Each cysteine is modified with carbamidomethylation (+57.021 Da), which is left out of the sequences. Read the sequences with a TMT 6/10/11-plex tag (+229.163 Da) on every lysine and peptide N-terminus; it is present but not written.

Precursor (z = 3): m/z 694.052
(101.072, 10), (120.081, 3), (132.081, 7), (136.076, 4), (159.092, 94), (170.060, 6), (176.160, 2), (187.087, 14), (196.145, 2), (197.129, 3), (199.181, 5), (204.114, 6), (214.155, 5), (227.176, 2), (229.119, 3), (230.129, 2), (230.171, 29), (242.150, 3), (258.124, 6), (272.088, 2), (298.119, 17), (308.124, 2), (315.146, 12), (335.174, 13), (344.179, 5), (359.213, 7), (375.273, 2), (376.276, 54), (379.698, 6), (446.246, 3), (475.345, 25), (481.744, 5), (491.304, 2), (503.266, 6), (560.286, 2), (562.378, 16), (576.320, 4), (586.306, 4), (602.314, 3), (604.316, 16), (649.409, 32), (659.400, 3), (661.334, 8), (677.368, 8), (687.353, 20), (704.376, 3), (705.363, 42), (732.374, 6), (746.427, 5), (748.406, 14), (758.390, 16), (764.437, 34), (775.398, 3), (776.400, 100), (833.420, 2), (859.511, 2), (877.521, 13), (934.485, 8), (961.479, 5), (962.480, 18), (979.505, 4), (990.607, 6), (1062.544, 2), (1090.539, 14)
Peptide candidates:
- ETTGSGAQELLESATK	70%
- ETTGSAGQELLESATK	20%
The order of two neighbouring residues is in doubt.
Annotated peaks (best match): y1 376.276, y5 764.437, y6 877.521, y7 990.607, b1 359.213, b5 705.363, b7 833.420, b8 961.479, y5-H2O 746.427, y6-H2O 859.511, b5-H2O 687.353, a5 677.368, imm(Q) 101.072, intact tag 230.171
Likely co-fragmented peptide: ESGTTAWQLINSSVK (3+, m/z 693.72): b2 446.246, y2 475.345, b3 503.266, y3 562.378, b4 604.316, y4 649.409, b6 776.400, b7 962.480, b8 1090.539

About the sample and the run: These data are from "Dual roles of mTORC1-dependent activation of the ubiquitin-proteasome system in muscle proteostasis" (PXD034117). The sample was taken from Mus musculus. Conditions of this sample: material: skeletal muscle. The enzyme used for digestion was trypsin. Note that the instrument was Q Exactive HF.